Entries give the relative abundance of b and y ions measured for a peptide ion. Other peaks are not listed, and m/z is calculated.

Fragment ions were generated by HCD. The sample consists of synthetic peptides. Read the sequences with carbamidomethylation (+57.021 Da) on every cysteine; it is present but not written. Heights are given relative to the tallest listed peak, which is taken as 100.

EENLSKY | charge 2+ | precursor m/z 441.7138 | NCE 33
182.081 | 57 <y1> / 259.092 | 17 <b2> / 310.176 | 74 <y2> / 373.135 | 8 <b3> / 397.208 | 100 <y3> / 510.292 | 24 <y4> / 624.335 | 36 <y5> / 753.378 | 3 <y6>

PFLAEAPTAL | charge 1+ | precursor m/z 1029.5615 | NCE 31
203.139 | 3 <y2> / 245.128 | 100 <b2> / 304.187 | 5 <y3> / 358.213 | 96 <b3> / 401.239 | 78 <y4> / 429.250 | 59 <b4> / 472.277 | 30 <y5> / 558.292 | 71 <b5> /
629.329 | 83 <b6> / 726.382 | 8 <b7> / 827.430 | 7 <b8> / 898.467 | 10 <b9>

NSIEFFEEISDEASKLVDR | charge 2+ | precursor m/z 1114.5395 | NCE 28
175.119 | 34 <y1> / 202.082 | 14 <b2> / 290.146 | 20 <y2> / 315.166 | 26 <b3> / 389.214 | 22 <y3> / 444.209 | 37 <b4> / 502.298 | 27 <y4> / 591.277 | 22 <b5> /
630.393 | 9 <y5> / 717.425 | 20 <y6> / 738.346 | 11 <b6> / 745.870 | 2 <y13++> / 788.462 | 19 <y7> / 819.404 | 15 <y14++> / 867.388 | 13 <b7> / 892.939 | 49 <y15++> /
917.505 | 40 <y8> / 957.460 | 44 <y16++> / 996.431 | 24 <b8> / 1014.002 | 29 <y17++> / 1032.532 | 29 <y9> / 1057.518 | 10 <y18++> / 1109.515 | 13 <b9> / 1119.564 | 100 <y10> /
1196.547 | 7 <b10> / 1232.648 | 48 <y11> / 1311.574 | 5 <b11> / 1361.691 | 36 <y12> / 1490.733 | 31 <y13> / 1637.802 | 17 <y14> / 1784.870 | 9 <y15>

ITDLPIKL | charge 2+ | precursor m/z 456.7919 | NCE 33
132.102 | 5 <y1> / 215.139 | 27 <b2> / 260.197 | 79 <y2> / 330.166 | 35 <b3> / 373.281 | 6 <y3> / 443.250 | 3 <b4> / 470.334 | 100 <y4> / 540.303 | 13 <b5> /
583.418 | 38 <y5> / 698.445 | 40 <y6> / 781.482 | 5 <b7> / 799.492 | 69 <y7>

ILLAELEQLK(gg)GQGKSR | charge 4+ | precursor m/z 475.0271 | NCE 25
175.119 | 3 <y1> / 227.175 | 62 <b2> / 262.151 | 3 <y2> / 316.677 | 9 <y6++> / 340.259 | 3 <b3> / 437.746 | 14 <y7++> / 447.267 | 7 <y4> / 453.256 | 9 <y11+++> /
494.288 | 20 <y8++> / 496.271 | 7 <y12+++> / 519.950 | 33 <y13+++> / 540.339 | 10 <b5> / 557.644 | 89 <y14+++> / 558.318 | 63 <y9++> / 595.339 | 22 <y15+++> / 622.839 | 44 <y10++> /
632.347 | 9 <y6> / 653.423 | 6 <b6> / 679.381 | 64 <y11++> / 743.902 | 94 <y12++> / 779.421 | 100 <y13++> / 835.963 | 5 <y14++>

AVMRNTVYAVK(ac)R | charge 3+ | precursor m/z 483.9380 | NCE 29
171.113 | 8 <b2> / 175.119 | 8 <y1> / 222.650 | 1 <y3++> / 258.169 | 1 <y4++> / 337.176 | 10 <b6++> / 339.700 | 6 <y5++> / 345.224 | 7 <y2> / 444.293 | 20 <y3> /
515.330 | 35 <y4> / 572.297 | 4 <b5> / 574.830 | 2 <y9++> / 640.351 | 31 <y10++> / 673.345 | 41 <b6> / 678.393 | 100 <y5> / 689.885 | 4 <y11++> / 772.413 | 20 <b7> /
935.477 | 3 <b8>

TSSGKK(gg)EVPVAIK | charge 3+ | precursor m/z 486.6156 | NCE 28
147.113 | 9 <y1> / 189.087 | 24 <b2> / 260.197 | 4 <y2> / 264.181 | 13 <y5++> / 331.234 | 6 <y3> / 416.712 | 2 <b7++> / 430.302 | 2 <y4> / 499.306 | 2 <y8++> /
527.355 | 41 <y5> / 563.353 | 5 <y9++> / 591.864 | 16 <y10++> / 599.825 | 2 <b11++> / 635.380 | 100 <y11++> / 656.367 | 3 <b12++> / 678.896 | 49 <y12++> / 755.466 | 4 <y7> /
832.416 | 2 <b7> / 931.484 | 2 <b8> / 997.604 | 3 <y8>

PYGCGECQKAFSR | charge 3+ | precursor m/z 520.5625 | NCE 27
175.119 | 2 <y1> / 261.123 | 11 <b2> / 262.151 | 2 <y2> / 318.145 | 2 <b3> / 409.219 | 4 <y3> / 448.724 | 4 <y7++> / 478.175 | 2 <b4> / 480.257 | 12 <y4> /
541.756 | 7 <y9++> / 576.234 | 1 <b10++> / 608.352 | 4 <y5> / 621.771 | 8 <y10++> / 650.282 | 100 <y11++> / 664.240 | 4 <b6> / 731.814 | 63 <y12++> / 736.410 | 2 <y6> /
824.270 | 1 <b7> / 896.441 | 2 <y7> / 952.329 | 2 <b8> / 1082.505 | 2 <y9>

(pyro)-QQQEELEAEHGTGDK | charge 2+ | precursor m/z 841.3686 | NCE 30
147.113 | 31 <y1> / 240.098 | 50 <b2> / 262.140 | 12 <y2> / 319.161 | 23 <y3> / 368.156 | 100 <b3> / 420.209 | 14 <y4> / 477.230 | 58 <y5> / 497.199 | 72 <b4> /
614.289 | 70 <y6> / 626.242 | 63 <b5> / 739.326 | 21 <b6> / 743.332 | 34 <y7> / 814.369 | 83 <y8> / 943.412 | 94 <y9> / 1056.496 | 75 <y10> / 1185.538 | 67 <y11> /
1314.581 | 35 <y12>